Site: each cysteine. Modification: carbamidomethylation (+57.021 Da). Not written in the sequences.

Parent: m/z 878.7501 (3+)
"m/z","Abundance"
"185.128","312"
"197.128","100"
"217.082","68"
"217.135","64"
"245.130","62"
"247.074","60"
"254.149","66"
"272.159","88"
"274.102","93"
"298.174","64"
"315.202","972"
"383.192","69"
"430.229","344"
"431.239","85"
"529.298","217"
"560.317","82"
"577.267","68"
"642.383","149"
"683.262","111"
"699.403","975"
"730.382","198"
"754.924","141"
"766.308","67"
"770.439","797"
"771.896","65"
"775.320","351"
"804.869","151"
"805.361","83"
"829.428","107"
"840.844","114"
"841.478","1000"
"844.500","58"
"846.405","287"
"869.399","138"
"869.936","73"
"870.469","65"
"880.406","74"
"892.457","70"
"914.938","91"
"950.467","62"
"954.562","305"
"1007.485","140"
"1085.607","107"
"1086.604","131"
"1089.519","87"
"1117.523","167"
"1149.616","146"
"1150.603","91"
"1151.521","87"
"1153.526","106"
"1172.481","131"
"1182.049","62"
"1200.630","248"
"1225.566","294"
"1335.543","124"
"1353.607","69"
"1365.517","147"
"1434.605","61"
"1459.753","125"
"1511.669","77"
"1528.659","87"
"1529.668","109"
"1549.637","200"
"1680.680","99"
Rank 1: AISEGYNAATGDYVDMLAAGIVDPAK with a sodium ion in place of a proton (+21.982 Da); the site is not settled (confidence 0.90)
Precursor neutral mass: 2633.228 Da
Annotation:
mz,ion
185.128,b2
217.082,internal SE
217.135,internal ML-CO
245.130,internal ML
247.074,internal DM
254.149,b3-H2O
272.159,b3
274.102,internal SEG
298.174,y3-NH3
315.202,y3
383.192,b4-H2O
430.229,y4
529.298,y5
642.383,y6
699.403,y7
770.439,y8
841.478,y9
914.938,y18++
950.467,y19++
954.562,y10
1007.485,y20++
1085.607,y11
1086.604,y11 isotope
1117.523,y22++
1172.481,b12
1182.049,y23++
1200.630,y12
1225.566,y24++
1335.543,b13
1434.605,b14
1549.637,b15
1680.680,b16

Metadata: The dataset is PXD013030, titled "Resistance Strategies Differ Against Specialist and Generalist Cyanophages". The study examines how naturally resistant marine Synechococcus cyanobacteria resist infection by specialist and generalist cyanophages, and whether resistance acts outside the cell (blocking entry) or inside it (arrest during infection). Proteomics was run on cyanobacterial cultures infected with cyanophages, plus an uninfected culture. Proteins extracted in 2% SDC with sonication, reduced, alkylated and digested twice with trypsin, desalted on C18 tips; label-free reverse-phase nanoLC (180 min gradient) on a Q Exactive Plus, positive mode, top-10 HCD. Conditions of this sample: organism: Synechococcus; treatment: cyanophage infection. Digestion protease: trypsin. Precursors were fragmented using HCD.